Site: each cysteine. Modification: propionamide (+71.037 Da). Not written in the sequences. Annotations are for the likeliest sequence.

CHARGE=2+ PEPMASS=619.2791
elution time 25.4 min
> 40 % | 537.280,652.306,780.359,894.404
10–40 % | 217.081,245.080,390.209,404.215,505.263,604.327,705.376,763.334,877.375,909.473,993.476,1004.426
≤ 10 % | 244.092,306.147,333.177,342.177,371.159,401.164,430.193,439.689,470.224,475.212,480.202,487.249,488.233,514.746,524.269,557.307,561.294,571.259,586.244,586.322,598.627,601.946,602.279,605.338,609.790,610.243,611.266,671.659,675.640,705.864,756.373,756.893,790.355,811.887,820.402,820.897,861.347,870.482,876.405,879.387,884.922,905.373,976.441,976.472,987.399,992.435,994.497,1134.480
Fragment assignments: {"y3 +TNR": 390.209, "y4 +F": 537.280, "y5 +D": 652.306, "y6 +Q": 780.359, "y7 +N": 894.404, "y8 +V": 993.476, "b2 +DE": 245.080, "b5 +VNQ": 586.244, "y6-NH3": 763.334, "y7-H2O": 876.405, "y7-NH3": 877.375, "y8-NH3": 976.441, "y8-H2O^2+": 488.233, "a2": 217.081, "QD internal": 244.092, "VNQ internal": 342.177}
Possible peptides:
  DEVNQDFTNR, probability 99%
Molecular formula: C50H76N16O21
Calculated monoisotopic mass: 1236.5371 Da
Matched intensity: 53%
Cleavages seen: 6 of 9
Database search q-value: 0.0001
From protein: Fibrinogen alpha chain (FGA, P02671)
Position in protein: 75-84
Taxon: Homo sapiens
Order not shown by the fragments: D1-E2, T8-R10

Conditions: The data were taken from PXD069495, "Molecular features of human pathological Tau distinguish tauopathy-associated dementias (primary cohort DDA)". Species: Homo sapiens. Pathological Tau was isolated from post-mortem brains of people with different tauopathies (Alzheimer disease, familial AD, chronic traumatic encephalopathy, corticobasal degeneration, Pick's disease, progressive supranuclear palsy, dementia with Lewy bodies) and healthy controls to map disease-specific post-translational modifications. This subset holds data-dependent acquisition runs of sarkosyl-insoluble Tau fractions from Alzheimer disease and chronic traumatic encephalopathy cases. Cleavage enzyme: trypsin. The spectra were recorded on timsTOF Pro.